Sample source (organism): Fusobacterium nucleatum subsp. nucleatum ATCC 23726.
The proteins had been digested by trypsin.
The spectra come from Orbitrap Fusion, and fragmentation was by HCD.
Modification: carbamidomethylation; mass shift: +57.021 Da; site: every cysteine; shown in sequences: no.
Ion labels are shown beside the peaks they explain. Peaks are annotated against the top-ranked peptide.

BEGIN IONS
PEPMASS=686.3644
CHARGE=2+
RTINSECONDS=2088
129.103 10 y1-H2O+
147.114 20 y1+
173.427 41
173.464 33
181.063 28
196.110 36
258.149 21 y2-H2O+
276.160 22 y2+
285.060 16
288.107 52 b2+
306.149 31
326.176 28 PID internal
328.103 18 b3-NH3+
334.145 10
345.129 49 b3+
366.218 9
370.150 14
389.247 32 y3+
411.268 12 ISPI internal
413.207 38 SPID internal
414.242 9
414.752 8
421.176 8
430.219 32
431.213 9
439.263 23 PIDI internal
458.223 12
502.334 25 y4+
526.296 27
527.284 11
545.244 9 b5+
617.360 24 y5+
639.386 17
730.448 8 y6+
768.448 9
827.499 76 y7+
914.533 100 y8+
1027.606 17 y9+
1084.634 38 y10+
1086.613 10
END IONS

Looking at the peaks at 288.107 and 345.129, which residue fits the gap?
Between the peaks lies a gap of 57.022, matching glycine (G), for which the residue mass is 57.021.

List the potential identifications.
(+26.02)-NM(+15.99)GISPIDILEK, 0.90

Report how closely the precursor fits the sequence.
The calculated m/z equals 686.3631; accordingly, the error equals +2.0 ppm.